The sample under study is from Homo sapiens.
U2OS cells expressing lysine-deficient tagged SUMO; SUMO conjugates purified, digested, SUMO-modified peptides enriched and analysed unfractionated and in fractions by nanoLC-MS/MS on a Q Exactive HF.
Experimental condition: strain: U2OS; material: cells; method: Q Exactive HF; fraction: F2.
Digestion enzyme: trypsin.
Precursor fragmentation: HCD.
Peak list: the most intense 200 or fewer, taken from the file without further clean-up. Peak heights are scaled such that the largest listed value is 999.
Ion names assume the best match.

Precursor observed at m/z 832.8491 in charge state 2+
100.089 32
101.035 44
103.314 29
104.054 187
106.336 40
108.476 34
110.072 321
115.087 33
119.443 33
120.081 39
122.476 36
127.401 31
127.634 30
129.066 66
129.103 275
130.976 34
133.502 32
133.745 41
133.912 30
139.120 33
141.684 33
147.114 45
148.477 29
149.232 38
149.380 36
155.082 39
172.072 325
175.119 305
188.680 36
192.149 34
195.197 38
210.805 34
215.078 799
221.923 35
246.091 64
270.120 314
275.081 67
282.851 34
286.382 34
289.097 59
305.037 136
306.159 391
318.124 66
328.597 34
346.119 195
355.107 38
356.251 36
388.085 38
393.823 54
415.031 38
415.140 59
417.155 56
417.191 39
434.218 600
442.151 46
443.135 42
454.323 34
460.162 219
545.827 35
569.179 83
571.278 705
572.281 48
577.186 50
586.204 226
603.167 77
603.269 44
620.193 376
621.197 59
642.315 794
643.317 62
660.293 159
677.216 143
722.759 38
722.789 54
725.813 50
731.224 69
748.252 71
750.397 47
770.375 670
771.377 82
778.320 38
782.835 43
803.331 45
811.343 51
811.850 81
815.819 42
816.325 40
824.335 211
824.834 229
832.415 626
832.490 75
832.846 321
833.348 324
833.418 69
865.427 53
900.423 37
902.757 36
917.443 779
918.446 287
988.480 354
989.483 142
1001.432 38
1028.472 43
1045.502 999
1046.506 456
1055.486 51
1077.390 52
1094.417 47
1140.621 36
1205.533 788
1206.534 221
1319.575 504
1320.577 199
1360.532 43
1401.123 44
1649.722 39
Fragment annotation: y1 +R = 175.119, y2 +M = 306.159, y3 +Q = 434.218, y4 +H = 571.278, y5 +A = 642.315, y6 +Q = 770.375, y7 +F = 917.443, y8 +A = 988.480, y9 +G = 1045.502, y10 +C[Carbamidomethyl] = 1205.533, y10++ = 603.269, y11 +N = 1319.575, y11++ = 660.293, y12++ +M = 725.813, y13++ +N = 782.835, b1 +[Carbamyl]-G = 101.035, b2 +N = 215.078, b3 +M = 346.119, b4 +N = 460.162, b5 +C[Carbamidomethyl] = 620.193, b6 +G = 677.216, b7 +A = 748.252, b10 +FQA = 1094.417, y3-NH3 = 417.191, y7-NH3 = 900.423, y9-NH3 = 1028.472, b4-H2O = 442.151, b4-NH3 = 443.135, b5-NH3 = 603.167, b7-NH3 = 731.224, b10-NH3 = 1077.390, a3 = 318.124, prec-NH3++ = 824.335, prec++ = 832.846, internal GA = 129.066, internal NM = 246.091, internal NC[Carbamidomethyl] = 275.081, internal C[Carbamidomethyl]GA = 289.097, imm M = 104.054, imm H = 110.072, imm F = 120.081, y4 isotope = 572.281, b5 isotope = 621.197, y5 isotope = 643.317, y6 isotope = 771.377, prec-NH3++ isotope = 824.834, prec++ isotope = 833.348, y7 isotope = 918.446, y8 isotope = 989.483, y9 isotope = 1046.506, y10 isotope = 1206.534, y11 isotope = 1320.577
Top candidate: [Carbamyl]-GNMNC[Carbamidomethyl]GAFQAHQMR, 99%
PTMs: carbamylation on the N-terminus and carbamidomethylation on C5
Elemental formula: C65H101N25O21S3
Monoisotopic mass: 1663.6766 Da
Precursor mass error: +4.2 ppm
Bonds covered: 13 of 13